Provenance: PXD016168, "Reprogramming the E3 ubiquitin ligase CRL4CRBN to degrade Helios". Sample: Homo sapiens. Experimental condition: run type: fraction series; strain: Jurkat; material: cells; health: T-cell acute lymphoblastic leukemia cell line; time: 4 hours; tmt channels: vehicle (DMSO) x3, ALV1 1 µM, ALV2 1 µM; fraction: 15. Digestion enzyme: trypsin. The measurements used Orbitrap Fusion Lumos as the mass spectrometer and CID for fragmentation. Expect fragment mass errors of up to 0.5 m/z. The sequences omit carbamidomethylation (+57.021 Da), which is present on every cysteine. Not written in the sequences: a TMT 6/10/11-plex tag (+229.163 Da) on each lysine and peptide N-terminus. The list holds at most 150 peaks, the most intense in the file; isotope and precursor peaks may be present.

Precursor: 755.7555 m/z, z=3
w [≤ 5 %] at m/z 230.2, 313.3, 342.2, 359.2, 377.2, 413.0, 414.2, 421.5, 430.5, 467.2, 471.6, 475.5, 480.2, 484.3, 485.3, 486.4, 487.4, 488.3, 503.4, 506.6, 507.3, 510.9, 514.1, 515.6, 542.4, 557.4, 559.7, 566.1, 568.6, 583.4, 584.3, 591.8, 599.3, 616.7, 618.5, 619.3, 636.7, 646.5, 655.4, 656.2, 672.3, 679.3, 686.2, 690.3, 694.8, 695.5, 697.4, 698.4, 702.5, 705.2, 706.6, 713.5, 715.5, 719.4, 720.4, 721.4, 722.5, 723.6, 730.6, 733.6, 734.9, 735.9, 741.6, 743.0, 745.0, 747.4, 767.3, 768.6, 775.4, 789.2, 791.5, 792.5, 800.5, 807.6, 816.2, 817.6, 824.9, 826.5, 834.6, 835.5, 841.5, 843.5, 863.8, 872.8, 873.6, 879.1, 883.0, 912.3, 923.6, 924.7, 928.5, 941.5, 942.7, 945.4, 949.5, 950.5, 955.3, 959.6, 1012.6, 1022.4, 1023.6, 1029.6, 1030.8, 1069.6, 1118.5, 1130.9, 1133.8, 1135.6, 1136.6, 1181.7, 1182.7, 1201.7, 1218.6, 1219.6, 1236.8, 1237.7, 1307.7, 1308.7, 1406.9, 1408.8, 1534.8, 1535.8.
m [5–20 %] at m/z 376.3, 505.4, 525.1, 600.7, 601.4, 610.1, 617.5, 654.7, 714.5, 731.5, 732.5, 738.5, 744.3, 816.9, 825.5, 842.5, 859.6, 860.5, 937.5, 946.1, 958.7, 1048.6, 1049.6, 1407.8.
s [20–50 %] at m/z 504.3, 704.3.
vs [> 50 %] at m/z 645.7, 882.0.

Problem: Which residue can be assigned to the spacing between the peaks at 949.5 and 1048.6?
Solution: The gap is 99.1, which matches valine (V), residue mass 99.1.

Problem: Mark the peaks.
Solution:
y1+ 376.3
y2+ 504.3
y3+ 617.5
y4+ 731.5
y5+ 859.6
y5++ 430.5
y6+ 958.7
y8++ 566.1
b6+ 949.5
b7+ 1048.6
b7++ 525.1
b8+ 1135.6
b10+ 1307.7
b10++ 654.7
b11+ 1406.9
b11++ 704.3
b13++ 824.9
b14++ 882.0
y2-H2O+ 486.4
y2-NH3+ 487.4
y4-NH3+ 714.5
y5-NH3+ 842.5
y6-NH3+ 941.5
b10-H2O++ 645.7
y1+ isotope 377.2
y2-NH3+ isotope 488.3
y2+ isotope 505.4
y3+ isotope 618.5
y4-NH3+ isotope 715.5
y4+ isotope 732.5
y5-NH3+ isotope 843.5
y5+ isotope 860.5
y6+ isotope 959.6

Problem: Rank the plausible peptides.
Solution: ALQYEDVSTAVQNLQK
Conf.: near certain

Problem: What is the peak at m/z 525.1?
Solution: The identity of the m/z 525.1 peak is b7++: the first 7 residues (ALQYEDV), charge 2+.

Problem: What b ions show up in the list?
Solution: b6, b7, b8, b10, b11, b13 and b14.

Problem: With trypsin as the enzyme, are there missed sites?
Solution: It has none.

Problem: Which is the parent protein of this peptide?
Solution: Vacuolar protein sorting-associated protein VTA1 homolog (VTA1, Q9NP79), residues 282 to 297.